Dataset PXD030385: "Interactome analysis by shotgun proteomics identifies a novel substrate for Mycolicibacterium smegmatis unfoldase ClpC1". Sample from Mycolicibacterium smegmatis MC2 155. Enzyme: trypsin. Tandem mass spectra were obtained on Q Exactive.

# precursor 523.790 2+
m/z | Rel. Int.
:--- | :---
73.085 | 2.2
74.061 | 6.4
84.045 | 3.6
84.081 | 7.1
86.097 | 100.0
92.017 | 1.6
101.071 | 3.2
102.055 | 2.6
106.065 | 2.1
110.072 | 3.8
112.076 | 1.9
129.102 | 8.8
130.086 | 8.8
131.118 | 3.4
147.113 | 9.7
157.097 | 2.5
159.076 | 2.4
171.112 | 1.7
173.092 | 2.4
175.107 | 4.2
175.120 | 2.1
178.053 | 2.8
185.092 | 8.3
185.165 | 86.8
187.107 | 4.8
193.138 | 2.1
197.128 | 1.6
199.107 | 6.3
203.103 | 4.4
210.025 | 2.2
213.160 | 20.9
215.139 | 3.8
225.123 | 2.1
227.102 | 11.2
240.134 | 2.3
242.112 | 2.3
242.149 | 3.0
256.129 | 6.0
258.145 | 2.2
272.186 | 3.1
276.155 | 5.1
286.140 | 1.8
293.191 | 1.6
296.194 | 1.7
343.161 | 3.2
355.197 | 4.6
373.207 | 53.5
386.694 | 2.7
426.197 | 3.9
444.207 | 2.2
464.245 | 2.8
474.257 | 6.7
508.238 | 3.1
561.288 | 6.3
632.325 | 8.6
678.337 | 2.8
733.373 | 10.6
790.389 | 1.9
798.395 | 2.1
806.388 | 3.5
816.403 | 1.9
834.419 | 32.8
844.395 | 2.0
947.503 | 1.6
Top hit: VITTASTPEK
How sure: 99%
Modified residues: none
Intensity explained: 84%
Backbone bonds with an ion: 9 of 9
Residues whose order the peaks leave open: none
Fragment matches: {"74.061": "T immonium", "84.045": "E-H2O immonium", "84.081": "K-NH3 immonium", "86.097": "L/I immonium", "102.055": "E immonium", "129.102": "y1-H2O+", "130.086": "y1-NH3+", "147.113": "y1+", "159.076": "int AS", "171.112": "int TP-CO", "173.092": "int TA", "175.107": "int TT-CO", "185.092": "int TT-H2O", "185.165": "a2+", "197.128": "int IT-H2O", "199.107": "int TP", "203.103": "int TT", "213.160": "b2+", "215.139": "int IT", "227.102": "int PE", "258.145": "y2-H2O+", "276.155": "y2+", "286.140": "int STP", "296.194": "b3-H2O+", "355.197": "y3-H2O+", "373.207": "y3+", "474.257": "y4+", "561.288": "y5+", "632.325": "y6+", "733.373": "y7+", "816.403": "y8-H2O+", "834.419": "y8+", "947.503": "y9+"}